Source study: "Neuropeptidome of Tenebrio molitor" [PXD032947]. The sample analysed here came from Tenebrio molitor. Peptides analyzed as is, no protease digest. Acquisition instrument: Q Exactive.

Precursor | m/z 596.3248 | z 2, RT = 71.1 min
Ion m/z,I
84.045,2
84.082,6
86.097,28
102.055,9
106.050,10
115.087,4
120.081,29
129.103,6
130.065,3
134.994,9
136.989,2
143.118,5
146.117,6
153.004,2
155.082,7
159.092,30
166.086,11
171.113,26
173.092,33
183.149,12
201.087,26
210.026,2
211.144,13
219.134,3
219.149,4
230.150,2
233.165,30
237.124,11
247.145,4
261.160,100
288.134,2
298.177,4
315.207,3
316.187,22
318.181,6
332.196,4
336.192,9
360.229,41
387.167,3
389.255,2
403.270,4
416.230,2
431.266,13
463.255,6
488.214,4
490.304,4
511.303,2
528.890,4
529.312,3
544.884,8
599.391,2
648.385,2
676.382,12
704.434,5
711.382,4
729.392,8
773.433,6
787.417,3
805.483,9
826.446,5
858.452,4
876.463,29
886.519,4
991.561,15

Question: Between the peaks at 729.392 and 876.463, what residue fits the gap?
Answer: The gap equals 147.071 and corresponds to phenylalanine (F), which has a residue mass of 147.068.

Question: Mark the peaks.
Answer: [(173.09, "a2"), (159.09, "immonium W"), (876.46, "b7"), (120.08, "immonium F"), (86.10, "immonium L/I"), (201.09, "b2"), (316.19, "y3"), (991.56, "y8"), (106.05, "y1"), (102.06, "immonium E"), (805.48, "y7"), (729.39, "b6"), (84.08, "immonium K-NH3"), (463.26, "y4"), (704.43, "y6"), (298.18, "y3-H2O"), (711.38, "b6-H2O"), (488.21, "b4"), (858.45, "b7-H2O"), (490.30, "internal TKLF"), (387.17, "b3"), (219.13, "y2"), (529.31, "internal WTKL"), (84.05, "immonium E-H2O"), (389.26, "internal KLF"), (416.23, "internal WTK")]

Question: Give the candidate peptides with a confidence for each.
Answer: AEWTKLFPLS (secure, 99%)

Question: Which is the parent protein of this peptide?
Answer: Uncharacterized protein (GEV33_014461, A0A8J6H5M8), residues 2582 to 2591; the same sequence is also encoded elsewhere (other genes: 1).